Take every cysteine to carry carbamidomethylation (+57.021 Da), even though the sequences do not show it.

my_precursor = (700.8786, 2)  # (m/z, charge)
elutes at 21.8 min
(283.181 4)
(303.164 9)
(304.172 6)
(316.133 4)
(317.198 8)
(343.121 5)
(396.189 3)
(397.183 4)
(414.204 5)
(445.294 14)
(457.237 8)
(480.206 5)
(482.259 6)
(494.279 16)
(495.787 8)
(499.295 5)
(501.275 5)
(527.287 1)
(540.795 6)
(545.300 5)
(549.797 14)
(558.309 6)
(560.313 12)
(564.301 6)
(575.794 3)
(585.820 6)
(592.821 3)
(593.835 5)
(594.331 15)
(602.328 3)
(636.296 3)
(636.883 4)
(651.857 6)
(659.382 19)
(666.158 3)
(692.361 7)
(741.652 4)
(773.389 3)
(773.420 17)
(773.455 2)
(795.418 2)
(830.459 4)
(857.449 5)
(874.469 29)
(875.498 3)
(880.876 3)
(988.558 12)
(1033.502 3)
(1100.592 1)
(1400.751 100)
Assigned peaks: 317.198 (y3 +AAR), 445.294 (y4 +K), 560.313 (y5 +D), 659.382 (y6 +V), 773.420 (y7 +N), 874.469 (y8 +T), 494.279 (y9^2 +I), 558.309 (y10^2 +Q), 593.835 (y11^2 +A), 414.204 (b4), 527.287 (b5 +I), 857.449 (y8-NH3), 549.797 (y10-NH3^2), 396.189 (b4-H2O), 692.361 (p-NH3^2), 1400.751 (p), 457.237 (internal QITN)
Candidate sequences:
* VDAQITNVDKAAR (0.99)
Calculated mass: 1399.7419 Da
Explained intensity: 62%
Source protein: 30S ribosomal protein S1 (CCNA_03702, A0A0H3CCW5)
Observed mass: 1399.743 Da
Order not fixed by the main ion series: V1-D2, A11-R13

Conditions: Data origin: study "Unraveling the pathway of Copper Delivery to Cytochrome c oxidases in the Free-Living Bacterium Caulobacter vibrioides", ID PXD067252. Source species: Caulobacter vibrioides NA1000. Recorded for this sample: strain: NA1000; material: whole cells. Digestion protease: trypsin. Which instrument? timsTOF Pro.